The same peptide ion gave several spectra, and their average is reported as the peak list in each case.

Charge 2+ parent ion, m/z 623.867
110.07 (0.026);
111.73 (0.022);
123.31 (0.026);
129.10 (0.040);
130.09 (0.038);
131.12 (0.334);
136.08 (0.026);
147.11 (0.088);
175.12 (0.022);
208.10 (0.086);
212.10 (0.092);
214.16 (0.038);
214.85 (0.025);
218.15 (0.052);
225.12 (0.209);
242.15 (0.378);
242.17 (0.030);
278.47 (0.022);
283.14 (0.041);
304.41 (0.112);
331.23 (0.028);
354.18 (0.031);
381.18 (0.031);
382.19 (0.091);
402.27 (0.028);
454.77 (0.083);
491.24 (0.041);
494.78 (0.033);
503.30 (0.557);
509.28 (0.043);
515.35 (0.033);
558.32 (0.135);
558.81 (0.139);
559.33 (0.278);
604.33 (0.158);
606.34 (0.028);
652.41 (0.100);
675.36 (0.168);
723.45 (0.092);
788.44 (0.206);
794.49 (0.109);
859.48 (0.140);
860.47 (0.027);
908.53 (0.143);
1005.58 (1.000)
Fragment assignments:
immonium H 110.07
y(1)-H2O 129.10
y(1)-NH3 130.09
y(1) 147.11
internal PN 212.10
a(2) 214.16
y(2) 218.15
b(2)-NH3 225.12
b(2) 242.15
internal PNA 283.14
y(3) 331.23
internal PNAA 354.18
y(4) 402.27
y(9) 2+ 454.77
internal PNAAH 491.24
y(10)-NH3 2+ 494.78
y(10) 2+ 503.30
y(5) 515.35
y(11)-NH3 2+ 558.81
internal PNAAHL 604.33
y(6) 652.41
y(7) 723.45
y(8) 794.49
y(9) 908.53
y(10) 1005.58
Call: IQPNAAHLALAK [almost certain]
From protein: NAD-dependent protein deacylase (cobB, P75960)
Protein positions: 104-115
Organism: Escherichia coli
Residues the ladder does not order: I1-Q2

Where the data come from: The sample comes from Escherichia coli. The peptide ions were fragmented by HCD.